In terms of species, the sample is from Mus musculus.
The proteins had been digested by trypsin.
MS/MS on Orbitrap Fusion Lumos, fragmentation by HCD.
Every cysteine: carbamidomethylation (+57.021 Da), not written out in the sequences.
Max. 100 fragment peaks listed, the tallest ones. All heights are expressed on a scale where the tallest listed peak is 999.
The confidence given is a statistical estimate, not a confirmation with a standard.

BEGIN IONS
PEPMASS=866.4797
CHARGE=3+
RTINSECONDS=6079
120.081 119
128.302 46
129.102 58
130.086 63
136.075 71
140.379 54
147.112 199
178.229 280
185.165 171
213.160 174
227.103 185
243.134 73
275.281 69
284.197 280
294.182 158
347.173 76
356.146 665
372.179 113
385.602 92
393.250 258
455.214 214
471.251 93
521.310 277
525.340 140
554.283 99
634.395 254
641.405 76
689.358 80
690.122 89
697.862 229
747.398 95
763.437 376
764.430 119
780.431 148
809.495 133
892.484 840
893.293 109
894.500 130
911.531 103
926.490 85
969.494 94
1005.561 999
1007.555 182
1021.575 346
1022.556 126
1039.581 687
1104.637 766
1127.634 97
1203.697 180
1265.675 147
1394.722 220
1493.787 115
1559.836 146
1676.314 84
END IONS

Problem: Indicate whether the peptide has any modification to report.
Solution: No reportable modification.

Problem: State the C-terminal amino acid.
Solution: K (lysine).

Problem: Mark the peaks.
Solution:
147.112	y1+
294.182	y2+
393.250	y3+
521.310	y4+
634.395	y5+
763.437	y6+
892.484	y7+
1005.561	y8+
1104.637	y9+
1203.697	y10+
213.160	b2+
284.197	b3+
525.340	b5+
809.495	b9+
1039.581	b11+
1265.675	b13+
1394.722	b14+
1493.787	b15+
129.102	y1-H2O+
130.086	y1-NH3+
1021.575	b11-H2O+
1022.556	b11-NH3+
185.165	a2+
227.103	internal-EP
243.134	internal-LE
356.146	internal-EPE
372.179	internal-LEE
455.214	internal-PEEV
554.283	internal-PEEVV
120.081	imm F

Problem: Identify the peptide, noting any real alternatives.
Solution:
1. VIALQGGGLTEPEEVVLEELQVFK: confident